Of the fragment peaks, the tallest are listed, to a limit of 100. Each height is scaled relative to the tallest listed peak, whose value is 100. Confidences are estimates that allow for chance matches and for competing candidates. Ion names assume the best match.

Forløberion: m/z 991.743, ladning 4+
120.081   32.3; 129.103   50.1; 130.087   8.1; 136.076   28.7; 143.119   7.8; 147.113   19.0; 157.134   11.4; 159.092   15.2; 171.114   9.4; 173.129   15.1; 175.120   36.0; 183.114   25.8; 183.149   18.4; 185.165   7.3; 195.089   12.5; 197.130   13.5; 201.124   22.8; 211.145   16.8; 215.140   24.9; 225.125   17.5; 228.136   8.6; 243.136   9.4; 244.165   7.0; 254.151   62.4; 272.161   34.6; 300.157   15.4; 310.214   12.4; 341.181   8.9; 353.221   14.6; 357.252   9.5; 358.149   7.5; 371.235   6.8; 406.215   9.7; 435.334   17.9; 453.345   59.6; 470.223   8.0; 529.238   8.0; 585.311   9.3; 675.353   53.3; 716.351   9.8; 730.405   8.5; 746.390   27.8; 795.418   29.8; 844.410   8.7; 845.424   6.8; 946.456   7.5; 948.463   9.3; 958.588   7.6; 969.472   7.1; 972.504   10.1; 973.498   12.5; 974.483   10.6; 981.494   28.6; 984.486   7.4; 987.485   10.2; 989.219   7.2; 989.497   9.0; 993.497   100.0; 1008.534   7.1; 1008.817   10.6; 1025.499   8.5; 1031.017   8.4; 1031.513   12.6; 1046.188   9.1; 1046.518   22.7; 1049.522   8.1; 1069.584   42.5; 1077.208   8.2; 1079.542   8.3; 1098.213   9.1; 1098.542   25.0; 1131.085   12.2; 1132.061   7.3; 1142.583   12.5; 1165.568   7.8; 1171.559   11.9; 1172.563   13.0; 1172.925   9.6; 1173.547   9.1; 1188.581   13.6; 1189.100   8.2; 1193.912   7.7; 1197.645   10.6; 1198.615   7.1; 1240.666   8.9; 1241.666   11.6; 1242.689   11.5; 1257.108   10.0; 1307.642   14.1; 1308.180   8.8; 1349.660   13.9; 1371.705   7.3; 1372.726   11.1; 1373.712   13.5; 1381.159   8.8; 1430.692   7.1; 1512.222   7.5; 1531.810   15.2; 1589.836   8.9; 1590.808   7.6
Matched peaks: {"175.12": "y1", "730.41": "y6", "1069.58": "y9", "1197.65": "y10", "1589.84": "y14", "795.42": "y14++", "1031.02": "y19++", "1131.09": "y21++", "1188.58": "y22++", "1257.11": "y23++", "1307.64": "y24++", "1381.16": "y25++", "1430.69": "y26++", "1512.22": "y27++", "1046.19": "y28+++", "1098.21": "y30+++", "1193.91": "y33+++", "201.12": "b2", "272.16": "b3", "844.41": "y15-NH3++", "993.50": "y18-H2O++", "183.11": "b2-H2O", "254.15": "b3-H2O", "173.13": "a2", "244.17": "a3", "987.49": "precursor-NH3++++", "228.14": "AGV internal", "300.16": "LGE internal", "120.08": "immonium F", "136.08": "immonium Y", "1031.51": "y19++ 13C", "1046.52": "y28+++ 13C", "1098.54": "y30+++ 13C"}
Sequence: ISALSEAGVIYVM[+15.9949]THDSIGLGEDGPTHQPIEHLASFR
Chance of being right: 99%
Modifications: oxidation on M13
Molecular formula: C174H271N47O57S
Monoisotopic mass: 3962.9473 Da
Share of listed intensity explained: 44%
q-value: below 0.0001
Precursor neutral mass: 3962.943 Da

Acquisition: Protease used: trypsin. Peptides were fragmented with HCD.